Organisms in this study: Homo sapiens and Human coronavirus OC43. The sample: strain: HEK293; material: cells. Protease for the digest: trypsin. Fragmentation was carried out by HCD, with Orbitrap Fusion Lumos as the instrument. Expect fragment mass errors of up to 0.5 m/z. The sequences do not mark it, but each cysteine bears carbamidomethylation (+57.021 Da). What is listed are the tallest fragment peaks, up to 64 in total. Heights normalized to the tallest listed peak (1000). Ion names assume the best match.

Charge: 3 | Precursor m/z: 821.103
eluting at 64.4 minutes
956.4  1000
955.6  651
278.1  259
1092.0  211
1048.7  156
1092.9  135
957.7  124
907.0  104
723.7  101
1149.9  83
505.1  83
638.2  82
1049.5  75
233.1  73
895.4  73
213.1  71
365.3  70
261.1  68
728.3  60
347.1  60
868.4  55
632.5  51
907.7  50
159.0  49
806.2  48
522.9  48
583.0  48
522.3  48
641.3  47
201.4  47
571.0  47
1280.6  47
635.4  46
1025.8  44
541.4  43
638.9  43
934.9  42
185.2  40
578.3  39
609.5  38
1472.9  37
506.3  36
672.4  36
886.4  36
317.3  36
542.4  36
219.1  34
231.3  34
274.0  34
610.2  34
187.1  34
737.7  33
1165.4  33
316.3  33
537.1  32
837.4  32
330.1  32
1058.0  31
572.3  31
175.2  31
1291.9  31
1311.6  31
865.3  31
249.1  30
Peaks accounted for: 175.2 [y1] | 541.4 [y5] | 886.4 [y8] | 578.3 [y10++] | 907.0 [y16++] | 955.6 [y17++] | 1048.7 [y18++] | 1092.0 [y19++] | 278.1 [b2] | 365.3 [b3] | 868.4 [y8-H2O] | 261.1 [b2-NH3] | 347.1 [b3-H2O] | 159.0 [immonium W]
ID: YNSWPSSLQELLRPTFPGVIR as its M+1 isotope
Match probability: 90%
Chemical formula: C114H174N30O31
Bonds covered: 8 of 20
Protein match: UDP-glucose:glycoprotein glucosyltransferase 1 (UGGT1, Q9NYU2)
Position in protein: 470-490
Taxon: Homo sapiens
Residues whose order the peaks leave open: Y1-N2, S6-L11, L12-R13, P14-F16, P17-I20